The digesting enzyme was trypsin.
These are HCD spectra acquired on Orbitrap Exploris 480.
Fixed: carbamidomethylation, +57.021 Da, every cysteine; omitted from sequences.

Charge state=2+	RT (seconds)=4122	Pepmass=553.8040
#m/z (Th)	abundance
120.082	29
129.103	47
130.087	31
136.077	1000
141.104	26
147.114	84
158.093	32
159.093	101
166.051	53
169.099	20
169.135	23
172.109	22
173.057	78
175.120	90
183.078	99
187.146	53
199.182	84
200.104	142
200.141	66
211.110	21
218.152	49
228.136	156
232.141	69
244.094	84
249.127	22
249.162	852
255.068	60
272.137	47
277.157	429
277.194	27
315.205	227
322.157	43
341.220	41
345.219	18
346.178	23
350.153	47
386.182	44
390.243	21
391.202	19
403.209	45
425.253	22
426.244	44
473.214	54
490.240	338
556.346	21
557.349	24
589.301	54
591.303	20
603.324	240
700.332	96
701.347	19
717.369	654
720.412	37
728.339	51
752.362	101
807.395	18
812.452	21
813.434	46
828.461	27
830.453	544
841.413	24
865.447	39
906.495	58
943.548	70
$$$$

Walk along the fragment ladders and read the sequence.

Charge 2+ and m/z 553.8040 put the neutral mass of the precursor at 1105.593 Da.

y ladder as read from the C-terminus, with water plus a proton (19.018) as the base:
y1 175.120: +156.102 = R
y3 403.209: +228.089 = a gap, perhaps M + P, or N + N
y4 490.240: +87.031 = S
y5 603.324: +113.084 = L/I
y6 717.369: +114.045 = N
y7 830.453: +113.084 = L/I
Taking the last y ion from MH+ leaves 276.15 = a gap, perhaps L/I + Y

Stepping through the b ions from the N-terminus, beginning from a proton (1.007):
b2 277.157: +276.150 = a gap, perhaps L/I + Y
b3 390.243: +113.086 = L/I

Combined: <gap 276.150>LNLS<gap 228.089>R. These steps give only the mass of each gap. L = Leu or Ile.

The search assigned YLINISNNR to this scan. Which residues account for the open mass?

Gap 276.150 -> YL (276.147)
Gap 228.089 -> NN (228.086)
The peptide's calculated mass is 1105.588 Da.

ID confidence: very strong, 99%
Annotation: y1 (175.12), y3 (403.21), y4 (490.24), y5 (603.32), y6 (717.37), y7 (830.45), b2 (277.16), b3 (390.24), y1-NH3 (158.09), y2-NH3 (272.14), y3-NH3 (386.18), y4-NH3 (473.21), y7-NH3 (813.43), a2 (249.16), int. IN-CO (200.14), int. IN (228.14), int. LIN (341.22), immonium Y (136.08)
Likely interfering peptide: DGALYELDGR, charge 2, m/z 554.77; its peaks: b2 (173.06), y2 (232.14), b3 (244.09), y5 (589.30), y6 (752.36), y7 (865.45)